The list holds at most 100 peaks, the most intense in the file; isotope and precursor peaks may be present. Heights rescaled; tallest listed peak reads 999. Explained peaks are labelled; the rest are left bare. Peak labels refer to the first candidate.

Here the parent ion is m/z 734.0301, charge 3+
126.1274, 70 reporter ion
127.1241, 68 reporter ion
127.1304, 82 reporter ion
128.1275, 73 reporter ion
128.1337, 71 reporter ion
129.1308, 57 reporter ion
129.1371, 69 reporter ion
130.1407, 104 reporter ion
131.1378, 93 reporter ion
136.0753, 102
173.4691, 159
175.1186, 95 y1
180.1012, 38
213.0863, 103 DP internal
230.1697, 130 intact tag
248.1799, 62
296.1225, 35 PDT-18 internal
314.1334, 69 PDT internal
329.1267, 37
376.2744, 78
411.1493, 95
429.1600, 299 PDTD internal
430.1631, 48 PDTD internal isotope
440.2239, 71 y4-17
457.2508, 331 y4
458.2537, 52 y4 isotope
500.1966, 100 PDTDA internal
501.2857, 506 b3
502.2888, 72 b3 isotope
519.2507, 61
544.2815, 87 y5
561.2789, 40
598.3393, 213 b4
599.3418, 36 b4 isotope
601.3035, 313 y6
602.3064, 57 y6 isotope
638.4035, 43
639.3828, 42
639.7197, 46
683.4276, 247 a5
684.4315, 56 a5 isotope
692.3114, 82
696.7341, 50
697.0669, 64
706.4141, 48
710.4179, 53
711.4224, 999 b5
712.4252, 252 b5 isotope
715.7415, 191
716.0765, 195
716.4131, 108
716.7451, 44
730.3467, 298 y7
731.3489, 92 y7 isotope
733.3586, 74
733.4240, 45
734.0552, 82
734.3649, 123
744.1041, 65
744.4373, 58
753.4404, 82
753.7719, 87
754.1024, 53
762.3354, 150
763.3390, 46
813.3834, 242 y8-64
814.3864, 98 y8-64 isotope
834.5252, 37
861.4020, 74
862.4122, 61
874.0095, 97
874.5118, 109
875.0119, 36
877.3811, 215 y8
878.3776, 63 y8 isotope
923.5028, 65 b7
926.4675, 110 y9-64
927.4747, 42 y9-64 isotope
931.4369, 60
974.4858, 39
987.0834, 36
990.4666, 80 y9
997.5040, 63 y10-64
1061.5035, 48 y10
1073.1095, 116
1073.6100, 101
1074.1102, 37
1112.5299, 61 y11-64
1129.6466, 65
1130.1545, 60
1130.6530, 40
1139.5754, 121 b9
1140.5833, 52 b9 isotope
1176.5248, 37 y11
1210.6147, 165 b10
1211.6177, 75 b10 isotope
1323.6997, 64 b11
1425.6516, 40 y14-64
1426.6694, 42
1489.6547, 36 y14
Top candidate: [+229.1629]-VGDPLPDTDALM[+15.9949]EGSPGQR
Estimated probability: 0.99
Chemical formula: C89[13C]4H151N24[15N]O34S
Calculated monoisotopic mass: 2199.0681 Da
Cleavages seen: 13 of 18
Protein match: Redoxin domain-containing protein (CTHT_0017520, G0S2K2)
Precursor neutral mass: 2199.068 Da
Residues whose order the peaks leave open: V1-D3, P6-D7, P16-Q18
Probable second peptide in the scan: [+229.1629]-SDEMIGSYAPNTDK[+229.1629]QPVYVK[+229.1629], 4+, precursor 733.14. Ions: y1 376.2744, y3 638.4035, b4 692.3114, y5 834.5252, b6 862.4122

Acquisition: The specimen is from Thermochaetoides thermophila. Conditions of this sample: strain: CGMCC 3.17990; material: mycelium; medium: CCM medium; time: 3 days growth; temperature: 30, 50 and 55 °C mixed in one TMT set; fraction: 3. Digestion of the proteins employed trypsin. Spectra from Q Exactive Plus, fragmentation method HCD.